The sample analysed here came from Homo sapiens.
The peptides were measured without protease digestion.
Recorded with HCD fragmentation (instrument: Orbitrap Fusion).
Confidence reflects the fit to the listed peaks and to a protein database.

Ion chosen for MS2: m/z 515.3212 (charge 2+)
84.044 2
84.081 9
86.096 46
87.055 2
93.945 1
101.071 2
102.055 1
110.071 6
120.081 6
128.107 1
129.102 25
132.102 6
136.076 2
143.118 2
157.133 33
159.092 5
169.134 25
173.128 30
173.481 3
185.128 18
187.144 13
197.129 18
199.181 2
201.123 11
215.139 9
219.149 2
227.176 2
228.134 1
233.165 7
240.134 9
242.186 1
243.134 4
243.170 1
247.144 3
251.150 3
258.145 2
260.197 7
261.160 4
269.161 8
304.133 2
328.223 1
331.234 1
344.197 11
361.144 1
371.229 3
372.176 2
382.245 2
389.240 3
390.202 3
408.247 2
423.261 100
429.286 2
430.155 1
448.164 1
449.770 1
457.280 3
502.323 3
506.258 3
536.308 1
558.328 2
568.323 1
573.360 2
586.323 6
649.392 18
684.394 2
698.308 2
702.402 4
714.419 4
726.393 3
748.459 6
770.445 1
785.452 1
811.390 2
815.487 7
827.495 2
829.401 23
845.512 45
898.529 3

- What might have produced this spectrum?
  AIPVFLEKL - 0.99

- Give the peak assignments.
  {"84.044": "Imm-E-H2O", "84.081": "Imm-K-NH3", "86.096": "Imm-L/I", "102.055": "Imm-E", "120.081": "Imm-F", "132.102": "y(1)", "157.133": "a(2)", "169.134": "int(PV-CO)", "185.128": "b(2)", "197.129": "int(PV)", "215.139": "int(LE-CO)", "219.149": "int(VF-CO)", "233.165": "int(FL-CO)", "240.134": "int(EK-H2O)", "242.186": "y(2)-H2O", "243.134": "int(LE)", "243.170": "y(2)-NH3", "247.144": "int(VF)", "258.145": "int(EK)", "260.197": "y(2)", "261.160": "int(FL)", "344.197": "int(PVF)", "371.229": "y(3)-H2O", "389.240": "y(3)", "390.202": "int(FLE)", "423.261": "y(7)(2+)", "449.770": "b(8)(2+)", "457.280": "int(IPVF)", "502.323": "y(4)", "586.323": "int(PVFLE)", "649.392": "y(5)", "714.419": "int(PVFLEK)", "748.459": "y(6)", "770.445": "b(7)", "827.495": "y(7)-H2O", "845.512": "y(7)"}

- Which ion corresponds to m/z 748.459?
  The ion y(6) gives the peak at m/z 748.459; it corresponds to the last 6 residues (VFLEKL), charge 1+.

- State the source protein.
  E3 ubiquitin-protein ligase TRIP12 (TRIP12, Q14669), residues 522 to 530.

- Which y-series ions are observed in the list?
  y1, y2, y3, y4, y5, y6 and y7.

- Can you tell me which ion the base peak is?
  It is y(7)(2+) at m/z 423.261: the last 7 residues (PVFLEKL), charge 2+.